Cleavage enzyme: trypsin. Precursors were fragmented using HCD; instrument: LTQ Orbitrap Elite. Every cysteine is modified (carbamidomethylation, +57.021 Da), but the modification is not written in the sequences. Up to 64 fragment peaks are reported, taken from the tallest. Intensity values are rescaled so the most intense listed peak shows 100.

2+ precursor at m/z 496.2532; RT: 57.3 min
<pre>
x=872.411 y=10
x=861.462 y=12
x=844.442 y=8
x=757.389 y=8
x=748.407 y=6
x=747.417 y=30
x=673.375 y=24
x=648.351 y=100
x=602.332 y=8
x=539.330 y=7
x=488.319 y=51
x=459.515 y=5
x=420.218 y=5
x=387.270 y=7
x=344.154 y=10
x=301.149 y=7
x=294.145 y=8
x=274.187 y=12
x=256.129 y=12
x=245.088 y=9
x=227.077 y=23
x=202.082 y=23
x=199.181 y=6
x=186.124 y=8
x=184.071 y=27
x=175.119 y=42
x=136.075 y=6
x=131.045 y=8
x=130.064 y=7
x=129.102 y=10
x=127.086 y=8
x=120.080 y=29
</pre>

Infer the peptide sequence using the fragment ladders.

The precursor ion at m/z 496.2532 carries charge 2+, so its neutral mass is 990.492 Da.

y ions read from the C-terminal end; the starting point is water plus a proton (19.018):
y1 175.119: +156.101 = R
y2 274.187: +99.068 = V
y3 387.270: +113.083 = L/I
y4 488.319: +101.049 = T
y5 648.351: +160.032 = C(+57.02)
y6 747.417: +99.066 = V
y7 861.462: +114.045 = N
Last y -> MH+ (whole peptide): 130.04 = S with the terminal +43.01

b ions: N-terminus first, starting mass one proton (1.007):
b1 131.045: +130.038 = S with the terminal +43.01
b2 245.088: +114.043 = N
b3 344.154: +99.066 = V

Sequence matched: (+43.01)-SNVCTLVR (theoretical mass 990.492 Da). Caveat: nothing in these steps tells L from I.

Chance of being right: 0.90
Peak assignments:
  648.351 y(5)
  488.319 y(4)
  175.119 y(1)
  747.417 y(6)
  227.077 b(2)-H2O
  861.462 y(7)
  274.187 y(2)
  344.154 b(3)
  245.088 b(2)
  844.442 y(7)-NH3
  131.045 b(1)
  387.270 y(3)